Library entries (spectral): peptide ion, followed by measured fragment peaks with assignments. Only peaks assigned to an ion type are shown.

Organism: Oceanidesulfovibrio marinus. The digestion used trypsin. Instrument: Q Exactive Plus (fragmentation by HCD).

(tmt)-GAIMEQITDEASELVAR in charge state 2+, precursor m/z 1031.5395
ion 230.170: 999 intact tag
ion 175.119: 775 y1
ion 471.312: 750 b3
ion 874.462: 700 y8
ion 358.228: 673 b2
ion 1023.030: 483 precursor-NH3²⁺
ion 1188.614: 481 b9
ion 859.455: 473 b6
ion 731.394: 470 b5
ion 972.540: 387 b7
ion 602.353: 365 b4
ion 1090.538: 350 y10
ion 458.308: 342 y4
ion 1022.530: 324 precursor-H2O²⁺
ion 1591.760: 322 y14
ion 1460.727: 298 y13
ion 745.421: 293 y7
ion 287.191: 241 b1
ion 1203.621: 226 y11
ion 1331.672: 215 y12
ion 443.317: 198 a3
ion 104.053: 191 imm. M
Match probability: 99%